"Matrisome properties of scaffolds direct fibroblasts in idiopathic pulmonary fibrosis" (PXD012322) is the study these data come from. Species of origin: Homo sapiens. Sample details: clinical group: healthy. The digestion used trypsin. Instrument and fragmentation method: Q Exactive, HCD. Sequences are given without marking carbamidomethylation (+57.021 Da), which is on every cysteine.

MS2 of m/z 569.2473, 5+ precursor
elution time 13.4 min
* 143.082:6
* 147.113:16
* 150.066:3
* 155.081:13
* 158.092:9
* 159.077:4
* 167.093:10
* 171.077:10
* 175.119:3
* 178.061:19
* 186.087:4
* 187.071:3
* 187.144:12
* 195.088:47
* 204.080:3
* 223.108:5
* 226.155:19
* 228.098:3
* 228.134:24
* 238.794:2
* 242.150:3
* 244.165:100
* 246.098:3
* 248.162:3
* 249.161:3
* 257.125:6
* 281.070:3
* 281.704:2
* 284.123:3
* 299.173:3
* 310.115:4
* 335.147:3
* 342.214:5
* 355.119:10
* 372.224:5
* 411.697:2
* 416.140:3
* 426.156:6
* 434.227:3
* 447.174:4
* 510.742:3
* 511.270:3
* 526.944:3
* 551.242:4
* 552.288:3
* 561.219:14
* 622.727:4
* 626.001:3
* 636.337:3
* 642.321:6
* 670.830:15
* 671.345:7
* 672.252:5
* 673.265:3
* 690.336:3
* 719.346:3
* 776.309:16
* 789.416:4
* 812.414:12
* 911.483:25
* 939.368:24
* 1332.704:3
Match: GHCANSCERGDTTTLYSQGGHGHDPK
Probability correct: 90%
Calculated monoisotopic mass: 2841.1943 Da; From protein: Latent-transforming growth factor beta-binding protein 2 (LTBP2, Q14767); Protein positions: 367-392
Annotation:
mz,ion
244.165,y(2)
195.088,b(2)
226.155,y(2)-H2O
178.061,b(3)++
147.113,y(1)
355.119,b(3)
167.093,a(2)
426.156,b(4)
310.115,internal-GHD
447.174,internal-HGHD
622.727,b(11)++
690.336,y(6)